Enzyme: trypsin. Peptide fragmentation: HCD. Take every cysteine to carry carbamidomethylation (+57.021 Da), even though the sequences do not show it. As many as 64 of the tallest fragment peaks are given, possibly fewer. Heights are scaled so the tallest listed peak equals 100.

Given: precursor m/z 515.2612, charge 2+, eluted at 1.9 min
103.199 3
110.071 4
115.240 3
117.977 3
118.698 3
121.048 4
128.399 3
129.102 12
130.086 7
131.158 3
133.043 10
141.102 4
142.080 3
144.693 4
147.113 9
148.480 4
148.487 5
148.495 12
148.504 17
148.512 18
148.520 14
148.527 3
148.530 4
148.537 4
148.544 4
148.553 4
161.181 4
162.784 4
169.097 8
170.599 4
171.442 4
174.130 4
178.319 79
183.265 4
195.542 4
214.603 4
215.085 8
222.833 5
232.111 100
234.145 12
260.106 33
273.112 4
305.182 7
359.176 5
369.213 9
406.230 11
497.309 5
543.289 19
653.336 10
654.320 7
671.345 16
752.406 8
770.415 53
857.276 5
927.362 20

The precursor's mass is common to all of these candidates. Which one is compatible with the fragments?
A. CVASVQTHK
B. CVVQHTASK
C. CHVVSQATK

CVVQHTASK, choice B.

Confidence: 99%
Fragment matches: imm. H at 110.071 | y1-H2O at 129.102 | y1-NH3 at 130.086 | a1 at 133.043 | y1 at 147.113 | a2 at 232.111 | y2 at 234.145 | b2 at 260.106 | y3 at 305.182 | b3 at 359.176 | y4 at 406.230 | y5 at 543.289 | y6-H2O at 653.336 | y6-NH3 at 654.320 | y6 at 671.345 | y7-H2O at 752.406 | y7 at 770.415